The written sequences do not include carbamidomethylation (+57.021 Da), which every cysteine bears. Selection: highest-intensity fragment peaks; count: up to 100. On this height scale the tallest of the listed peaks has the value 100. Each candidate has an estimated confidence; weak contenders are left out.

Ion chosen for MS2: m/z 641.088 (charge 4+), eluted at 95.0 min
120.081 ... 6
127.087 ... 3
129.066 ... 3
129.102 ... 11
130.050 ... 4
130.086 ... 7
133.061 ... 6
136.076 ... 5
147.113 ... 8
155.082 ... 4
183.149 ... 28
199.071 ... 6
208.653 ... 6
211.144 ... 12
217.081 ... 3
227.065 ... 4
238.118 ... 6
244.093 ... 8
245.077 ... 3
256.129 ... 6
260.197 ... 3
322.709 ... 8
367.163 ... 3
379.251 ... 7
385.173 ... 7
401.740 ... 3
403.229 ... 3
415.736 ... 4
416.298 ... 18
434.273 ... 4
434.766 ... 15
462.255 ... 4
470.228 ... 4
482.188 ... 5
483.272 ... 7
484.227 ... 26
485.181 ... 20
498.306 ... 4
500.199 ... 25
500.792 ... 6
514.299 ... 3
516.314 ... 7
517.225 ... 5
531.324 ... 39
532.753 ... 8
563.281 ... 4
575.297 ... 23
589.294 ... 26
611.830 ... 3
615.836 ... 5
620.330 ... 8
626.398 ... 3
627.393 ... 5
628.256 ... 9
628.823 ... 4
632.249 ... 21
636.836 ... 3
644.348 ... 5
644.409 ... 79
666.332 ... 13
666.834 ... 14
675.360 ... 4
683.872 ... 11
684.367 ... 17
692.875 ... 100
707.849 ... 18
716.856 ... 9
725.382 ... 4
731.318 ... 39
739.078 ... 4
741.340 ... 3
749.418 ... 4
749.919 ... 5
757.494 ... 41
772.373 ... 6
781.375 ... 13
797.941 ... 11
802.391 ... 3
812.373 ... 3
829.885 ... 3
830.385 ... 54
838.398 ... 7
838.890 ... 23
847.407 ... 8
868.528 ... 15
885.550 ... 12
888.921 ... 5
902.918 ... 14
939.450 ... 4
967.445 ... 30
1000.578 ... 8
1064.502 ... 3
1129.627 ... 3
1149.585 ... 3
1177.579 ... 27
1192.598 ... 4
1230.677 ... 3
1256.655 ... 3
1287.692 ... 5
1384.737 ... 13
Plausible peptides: {"[Acetyl]-SSMHFVVHPLPGTEDQLIDRLK": "99%"}
Theoretical neutral mass: 2560.3108 Da; Cleavages seen: 20 of 21; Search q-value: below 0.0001; Protein: HECT-type E3 ubiquitin transferase (LOC113492745, A0A7E5VD20); Protein's organism: Trichoplusia ni; Precursor neutral mass: 2560.323 Da; Residues whose order the peaks leave open: M3-H4
Peak annotations:
120.081: immonium F
127.087: PG-CO internal
129.102: y1-H2O
130.050: b1
130.086: y1-NH3
147.113: y1
155.082: PG internal
183.149: PL-CO internal
199.071: b2-H2O
208.653: y3 2+
211.144: PL internal
217.081: b2
227.065: ED-H2O internal
238.118: PGT-H2O internal
244.093: DQ internal
245.077: ED internal
256.129: PGT internal
260.197: y2
322.709: y5 2+
379.251: y6 2+
385.173: PGTE internal
416.298: y3
434.273: y7-H2O 2+
434.766: y7-NH3 2+
462.255: y12 3+
483.272: HFVV internal
484.227: b8 2+
485.181: b4
498.306: LIDR internal
500.199: PGTED internal
500.792: y8 2+
514.299: y4-NH3
531.324: y4
532.753: b9 2+
589.294: b10 2+
615.836: y10 2+
626.398: y5-H2O
628.256: PGTEDQ internal
632.249: b5
644.348: y11 2+
644.409: y5
666.332: b12 2+
666.834: b12 2+ isotope
683.872: y12-H2O 2+
684.367: y12-NH3 2+
692.875: y12 2+
707.849: b13-H2O 2+
716.856: b13 2+
731.318: b6
749.418: y13 2+
749.919: y13 2+ isotope
757.494: y6
772.373: b14-H2O 2+
781.375: b14 2+
797.941: y14 2+
802.391: a7
812.373: b7-H2O
829.885: b15-H2O 2+
830.385: b7
838.890: b15 2+
868.528: y7-NH3
885.550: y7
902.918: b16 2+
939.450: a8
967.445: b8
1000.578: y8
1064.502: b9
1129.627: y9
1149.585: a10
1177.579: b10
1230.677: y10
1287.692: y11
1384.737: y12

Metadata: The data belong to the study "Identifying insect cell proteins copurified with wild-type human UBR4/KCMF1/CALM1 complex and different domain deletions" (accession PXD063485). The sample material stems from Trichoplusia ni. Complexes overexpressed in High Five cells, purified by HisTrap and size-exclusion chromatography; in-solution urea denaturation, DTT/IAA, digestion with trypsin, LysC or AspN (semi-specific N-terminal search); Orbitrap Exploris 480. Experimental condition: strain: High Five cells; material: purified recombinant human UBR4/KCMF1/CALM1 complex with copurified insect proteins; extract: HisTrap affinity and size-exclusion purification. The digest was prepared with trypsin. Run on Orbitrap Exploris 480, fragmented with HCD.